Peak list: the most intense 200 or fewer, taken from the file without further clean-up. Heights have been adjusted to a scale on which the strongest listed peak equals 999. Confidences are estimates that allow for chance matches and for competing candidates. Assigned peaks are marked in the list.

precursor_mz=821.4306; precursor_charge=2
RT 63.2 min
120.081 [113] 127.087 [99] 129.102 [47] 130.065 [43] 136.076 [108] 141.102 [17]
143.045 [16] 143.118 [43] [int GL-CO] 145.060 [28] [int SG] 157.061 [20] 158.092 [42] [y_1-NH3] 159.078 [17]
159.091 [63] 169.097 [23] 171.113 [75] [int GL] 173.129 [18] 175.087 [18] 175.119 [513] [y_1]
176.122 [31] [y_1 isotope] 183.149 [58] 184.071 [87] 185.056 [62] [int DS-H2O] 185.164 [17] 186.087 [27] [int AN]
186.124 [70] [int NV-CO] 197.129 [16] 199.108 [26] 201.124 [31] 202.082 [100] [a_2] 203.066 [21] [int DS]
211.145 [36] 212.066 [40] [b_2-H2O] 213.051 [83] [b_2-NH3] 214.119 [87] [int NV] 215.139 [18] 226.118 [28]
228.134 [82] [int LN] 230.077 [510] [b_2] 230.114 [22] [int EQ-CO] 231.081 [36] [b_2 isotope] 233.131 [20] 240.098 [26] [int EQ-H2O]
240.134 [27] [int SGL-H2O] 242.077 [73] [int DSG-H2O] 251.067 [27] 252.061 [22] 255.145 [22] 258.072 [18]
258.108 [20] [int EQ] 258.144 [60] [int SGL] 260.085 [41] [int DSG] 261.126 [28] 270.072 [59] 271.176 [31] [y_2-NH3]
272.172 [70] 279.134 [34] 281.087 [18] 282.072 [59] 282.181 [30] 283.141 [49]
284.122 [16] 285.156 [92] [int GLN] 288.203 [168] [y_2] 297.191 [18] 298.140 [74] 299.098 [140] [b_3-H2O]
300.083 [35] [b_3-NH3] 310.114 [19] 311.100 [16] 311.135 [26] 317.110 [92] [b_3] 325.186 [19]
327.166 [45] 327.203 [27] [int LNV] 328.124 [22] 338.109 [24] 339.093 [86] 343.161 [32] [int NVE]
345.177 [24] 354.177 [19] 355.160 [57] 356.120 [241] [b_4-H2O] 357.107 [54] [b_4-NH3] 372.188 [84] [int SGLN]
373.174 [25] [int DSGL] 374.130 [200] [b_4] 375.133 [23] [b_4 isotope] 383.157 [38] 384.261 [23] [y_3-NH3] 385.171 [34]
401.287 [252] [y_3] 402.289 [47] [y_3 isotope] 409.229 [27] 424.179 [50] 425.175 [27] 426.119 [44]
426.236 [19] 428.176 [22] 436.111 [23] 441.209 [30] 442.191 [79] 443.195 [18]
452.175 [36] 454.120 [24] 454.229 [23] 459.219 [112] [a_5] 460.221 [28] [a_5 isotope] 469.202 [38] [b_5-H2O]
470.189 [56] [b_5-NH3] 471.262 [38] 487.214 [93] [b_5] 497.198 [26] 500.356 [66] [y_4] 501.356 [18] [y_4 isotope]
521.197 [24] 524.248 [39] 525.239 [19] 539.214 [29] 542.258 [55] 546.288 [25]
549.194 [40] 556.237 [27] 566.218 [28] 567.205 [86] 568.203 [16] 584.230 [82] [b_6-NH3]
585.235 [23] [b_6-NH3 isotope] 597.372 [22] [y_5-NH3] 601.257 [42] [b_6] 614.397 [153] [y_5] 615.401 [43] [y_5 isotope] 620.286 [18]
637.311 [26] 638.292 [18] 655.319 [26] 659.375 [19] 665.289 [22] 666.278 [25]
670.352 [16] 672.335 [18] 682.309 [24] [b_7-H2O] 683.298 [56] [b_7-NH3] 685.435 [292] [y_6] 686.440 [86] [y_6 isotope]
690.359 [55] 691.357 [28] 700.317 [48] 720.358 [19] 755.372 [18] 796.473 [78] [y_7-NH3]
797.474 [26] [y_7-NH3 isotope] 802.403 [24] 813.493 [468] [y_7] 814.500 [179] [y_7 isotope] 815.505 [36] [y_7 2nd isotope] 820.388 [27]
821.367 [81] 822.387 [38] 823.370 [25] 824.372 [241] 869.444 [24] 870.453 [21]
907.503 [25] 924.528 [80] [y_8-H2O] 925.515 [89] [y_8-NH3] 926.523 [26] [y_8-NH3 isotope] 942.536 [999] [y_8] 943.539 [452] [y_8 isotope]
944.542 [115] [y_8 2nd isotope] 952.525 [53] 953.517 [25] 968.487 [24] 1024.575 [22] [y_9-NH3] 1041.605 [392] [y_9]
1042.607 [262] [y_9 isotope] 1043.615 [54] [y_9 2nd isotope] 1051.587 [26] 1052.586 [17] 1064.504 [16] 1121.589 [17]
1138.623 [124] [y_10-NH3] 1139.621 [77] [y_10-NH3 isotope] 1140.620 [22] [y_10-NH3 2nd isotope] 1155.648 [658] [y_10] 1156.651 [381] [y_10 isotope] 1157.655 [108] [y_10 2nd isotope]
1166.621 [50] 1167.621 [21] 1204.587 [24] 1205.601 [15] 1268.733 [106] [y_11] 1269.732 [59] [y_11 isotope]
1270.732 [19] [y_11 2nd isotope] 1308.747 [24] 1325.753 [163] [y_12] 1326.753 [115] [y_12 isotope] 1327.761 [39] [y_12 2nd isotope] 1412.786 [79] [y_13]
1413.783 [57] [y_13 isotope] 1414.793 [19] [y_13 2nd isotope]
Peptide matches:
#1 NDSGLNVEQANVLIR	secure
Calculated monoisotopic mass: 1640.8482 Da
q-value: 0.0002
Protein's organism: Salpingoeca rosetta
Neutral mass: 1640.847 Da
Order not fixed by the main ion series: N1-D2

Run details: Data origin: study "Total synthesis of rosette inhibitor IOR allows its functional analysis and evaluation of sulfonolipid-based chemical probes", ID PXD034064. Photoaffinity probe (7.5 µM) labelling with UV crosslinking, then click chemistry to biotin-TAMRA. Streptavidin enrichment with on-bead trypsin/Lys-C digestion, or in-gel digestion. Nano-LC on a 50 cm C18 column, DDA on Q Exactive Plus/HF. Proteins were proteolysed with trypsin.